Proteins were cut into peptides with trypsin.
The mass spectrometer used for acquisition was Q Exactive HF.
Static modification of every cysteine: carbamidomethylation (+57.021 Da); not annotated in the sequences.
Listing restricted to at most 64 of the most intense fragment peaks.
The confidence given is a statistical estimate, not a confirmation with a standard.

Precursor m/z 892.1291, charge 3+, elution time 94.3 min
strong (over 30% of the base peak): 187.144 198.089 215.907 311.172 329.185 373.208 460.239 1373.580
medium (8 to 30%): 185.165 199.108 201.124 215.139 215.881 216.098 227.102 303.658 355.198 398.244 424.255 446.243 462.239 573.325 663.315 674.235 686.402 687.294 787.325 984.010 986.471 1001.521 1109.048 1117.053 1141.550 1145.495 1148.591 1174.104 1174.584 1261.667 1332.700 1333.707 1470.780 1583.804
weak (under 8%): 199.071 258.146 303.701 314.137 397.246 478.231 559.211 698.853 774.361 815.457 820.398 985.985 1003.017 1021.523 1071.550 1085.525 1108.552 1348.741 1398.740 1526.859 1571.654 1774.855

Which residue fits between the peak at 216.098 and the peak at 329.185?
A gap of 113.087 fits leucine or isoleucine (L/I), residue mass 113.084.

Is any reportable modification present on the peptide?
The answer is no.

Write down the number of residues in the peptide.
Peptide length = 24 residues.

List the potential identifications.
QSLINNGGGHLNHALFWELLSPEK
Probability: 99%

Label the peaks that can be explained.
373.208,y3
460.239,y4
573.325,y5
686.402,y6
815.457,y7
1001.521,y8
1148.591,y9
1261.667,y10
1332.700,y11
1583.804,y13
1003.017,y18++
1117.053,y20++
216.098,b2
329.185,b3
258.146,y2-H2O
355.198,y3-H2O
1108.552,y20-NH3++
198.089,b2-H2O
199.071,b2-NH3
311.172,b3-H2O
424.255,b4-H2O
663.315,b13-NH3++
985.985,b18-H2O++
986.471,b18-NH3++
199.108,internal PE-CO
201.124,internal SL
227.102,internal PE
1109.048,y20-NH3++ isotope